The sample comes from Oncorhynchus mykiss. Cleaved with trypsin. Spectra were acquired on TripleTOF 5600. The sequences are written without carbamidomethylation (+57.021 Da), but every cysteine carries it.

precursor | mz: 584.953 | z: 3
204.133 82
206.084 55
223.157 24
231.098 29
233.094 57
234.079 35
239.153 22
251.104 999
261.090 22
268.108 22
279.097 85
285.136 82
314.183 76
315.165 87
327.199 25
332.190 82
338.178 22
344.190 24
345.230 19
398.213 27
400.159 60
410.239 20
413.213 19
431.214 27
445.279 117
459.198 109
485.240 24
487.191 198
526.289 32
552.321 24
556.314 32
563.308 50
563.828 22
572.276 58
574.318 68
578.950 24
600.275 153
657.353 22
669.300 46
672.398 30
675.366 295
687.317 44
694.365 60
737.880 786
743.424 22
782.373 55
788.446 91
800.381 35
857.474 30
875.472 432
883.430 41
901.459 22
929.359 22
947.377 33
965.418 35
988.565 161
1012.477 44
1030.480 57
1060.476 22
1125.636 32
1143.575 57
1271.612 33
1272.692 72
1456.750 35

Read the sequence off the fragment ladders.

With a charge of 3+, the precursor at m/z 584.953 amounts to 1751.837 Da as a neutral molecule.

From a start of water plus a proton (19.018), the y ions read from the C-terminal end:
y2 204.133: +185.115 = a gap that could be G + K
y3 332.190: +128.057 = Q
y4 445.279: +113.089 = L/I
y5 574.318: +129.039 = E
y6 675.366: +101.048 = T
y7 788.446: +113.080 = L/I
y8 875.472: +87.026 = S
y9 988.565: +113.093 = L/I
y10 1125.636: +137.071 = H
y11 1272.692: +147.056 = F
Spacing between the final y ion and MH+: 480.15 = an unresolved gap

b series (read from the N-terminus; start 1.007, a proton):
b2 279.097: +278.090 = a gap that could be D + Y, or F + M, or M + M(+15.99)
b(n) 965.418: +686.321 = an unresolved gap

From b 279.097, y 1272.692 and the neutral mass: 202.06 = a gap that could be A + M, or D + S

Partial sequence: {278.090}{202.06}FHLSLTELQ{185.115}. I and L are not distinguished.

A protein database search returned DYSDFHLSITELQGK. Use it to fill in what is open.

Gap 278.090 -> DY (278.090)
Gap 202.06 -> SD (202.059)
Gap 185.115 -> GK (185.116)
The peptide's calculated mass is 1751.837 Da.

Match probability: 0.99
Fragment matches: a2 = 251.10, y13^2+ = 737.88, y8 = 875.47, y6 = 675.37, int SDFH = 487.19, y9 = 988.57, y4 = 445.28, y7 = 788.45, y3-NH3 = 315.17, b2 = 279.10, y3 = 332.19, y2 = 204.13, int FH = 285.14, y3-H2O = 314.18, y11 = 1272.69, y5 = 574.32, y12^2+ = 694.37, int DFH = 400.16, y10^2+ = 563.31, y13-H2O = 1456.75, b8 = 965.42, b8-H2O = 947.38, y5-H2O = 556.31, y10 = 1125.64, y8-H2O = 857.47, int TE = 231.10, int SITE = 431.21, p-H2O^3+ = 578.95, y6-H2O = 657.35, b9-H2O = 1060.48, b2-H2O = 261.09